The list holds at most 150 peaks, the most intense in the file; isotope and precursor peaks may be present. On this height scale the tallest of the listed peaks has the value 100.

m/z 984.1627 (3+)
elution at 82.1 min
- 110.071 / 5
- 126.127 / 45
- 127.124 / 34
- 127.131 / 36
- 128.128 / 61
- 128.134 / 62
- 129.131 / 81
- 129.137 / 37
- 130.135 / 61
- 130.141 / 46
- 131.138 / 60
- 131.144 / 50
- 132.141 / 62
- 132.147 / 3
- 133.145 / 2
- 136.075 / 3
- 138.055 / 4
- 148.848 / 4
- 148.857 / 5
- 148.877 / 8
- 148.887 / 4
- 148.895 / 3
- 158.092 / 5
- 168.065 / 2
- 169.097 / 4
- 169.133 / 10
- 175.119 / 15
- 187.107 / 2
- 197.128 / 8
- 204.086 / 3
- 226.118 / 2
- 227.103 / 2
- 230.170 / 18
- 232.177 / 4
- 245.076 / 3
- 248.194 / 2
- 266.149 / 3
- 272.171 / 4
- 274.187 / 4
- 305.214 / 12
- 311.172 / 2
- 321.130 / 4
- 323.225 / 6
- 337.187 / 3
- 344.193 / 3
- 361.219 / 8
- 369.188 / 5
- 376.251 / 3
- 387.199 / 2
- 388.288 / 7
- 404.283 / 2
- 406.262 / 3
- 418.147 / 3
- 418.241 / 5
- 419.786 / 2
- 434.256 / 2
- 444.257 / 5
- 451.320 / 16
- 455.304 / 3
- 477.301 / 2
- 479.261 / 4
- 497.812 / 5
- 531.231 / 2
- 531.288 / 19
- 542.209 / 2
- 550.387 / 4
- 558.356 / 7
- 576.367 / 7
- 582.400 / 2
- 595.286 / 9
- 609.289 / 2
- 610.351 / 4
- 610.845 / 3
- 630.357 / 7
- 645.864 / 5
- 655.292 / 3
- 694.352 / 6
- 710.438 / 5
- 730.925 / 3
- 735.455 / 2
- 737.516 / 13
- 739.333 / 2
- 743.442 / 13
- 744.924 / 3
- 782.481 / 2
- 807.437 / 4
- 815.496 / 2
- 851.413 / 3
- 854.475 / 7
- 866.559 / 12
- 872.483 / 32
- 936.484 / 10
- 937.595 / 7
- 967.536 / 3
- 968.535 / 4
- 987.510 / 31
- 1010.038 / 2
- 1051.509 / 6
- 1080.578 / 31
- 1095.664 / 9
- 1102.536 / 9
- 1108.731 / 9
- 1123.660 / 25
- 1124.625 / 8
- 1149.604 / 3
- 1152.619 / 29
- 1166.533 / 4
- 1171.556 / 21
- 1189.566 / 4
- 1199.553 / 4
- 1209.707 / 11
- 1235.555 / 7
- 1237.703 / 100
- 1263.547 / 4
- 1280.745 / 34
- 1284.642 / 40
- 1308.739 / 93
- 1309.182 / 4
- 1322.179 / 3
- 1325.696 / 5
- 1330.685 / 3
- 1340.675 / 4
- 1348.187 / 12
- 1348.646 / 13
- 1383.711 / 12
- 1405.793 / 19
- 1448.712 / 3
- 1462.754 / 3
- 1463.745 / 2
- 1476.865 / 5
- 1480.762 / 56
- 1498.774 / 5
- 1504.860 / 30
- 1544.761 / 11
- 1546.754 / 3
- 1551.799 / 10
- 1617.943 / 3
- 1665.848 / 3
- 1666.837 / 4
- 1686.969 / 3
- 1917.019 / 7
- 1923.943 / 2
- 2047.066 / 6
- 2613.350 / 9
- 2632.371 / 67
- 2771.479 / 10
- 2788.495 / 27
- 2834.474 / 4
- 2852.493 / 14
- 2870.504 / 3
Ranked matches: {"[TMTpro]-K[TMTpro]EAGENAPVLS[Phospho]DDELVSM[Oxidation]SVR": "confident"}
Elemental formula: C109[13C]14H207N28[15N]4O46PS
Calculated monoisotopic mass: 2949.4652 Da
Share of listed intensity explained: 65%
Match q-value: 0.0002
Source protein: Transcription factor MafK (Mafk, Q61827)
Observed mass: 2949.466 Da
Order not fixed by the main ion series: S17-M18
Identified fragments: y1 175.12 | y2 274.19 | y3 361.22 | y5 595.29 | y6 694.35 | y7 807.44 | y8 936.48 | y9 1051.51 | y10 1166.53 | b1 737.52 | b2 866.56 | b3 937.60 | b4^2 497.81 | b5 1123.66 | b6 1237.70 | b7 1308.74 | b8 1405.79 | b9 1504.86 | b10 1617.94 | y1-NH3 158.09 | y3-NH3 344.19 | y4-CH4SO 444.26 | y5-CH4SO 531.29 | y6-CH4SO 630.36 | y7-CH4SO 743.44 | y8-CH4SO 872.48 | y9-CH4SO 987.51 | y10-CH4SO 1102.54 | y11-H3PO4 1235.56 | y12-H3PO4 1348.65 | y14-H3PO4 1544.76 | b6-H2O^2 610.35 | b6-NH3^2 610.85 | b7-H2O^2 645.86 | b11-H3PO4 1686.97 | b13-H3PO4 1917.02 | a5 1095.66 | a6 1209.71 | a7 1280.75 | a9 1476.87 | tag ion 305.21 | reporter ion 126.13 | reporter ion 127.12 | reporter ion 127.13 | reporter ion 128.13 | reporter ion 128.13 | reporter ion 129.13 | reporter ion 129.14 | reporter ion 130.14 | reporter ion 130.14 | reporter ion 131.14 | reporter ion 131.14 | reporter ion 132.14 | reporter ion 132.15 | reporter ion 133.15

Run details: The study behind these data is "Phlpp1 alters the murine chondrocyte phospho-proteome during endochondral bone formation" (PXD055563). Derived from Mus musculus. Recorded for this sample: material: chondrocytes; extract: phosphopeptide enriched (Fe-NTA); fraction: 04. Digestion protease: trypsin. Which instrument? Orbitrap Fusion Lumos.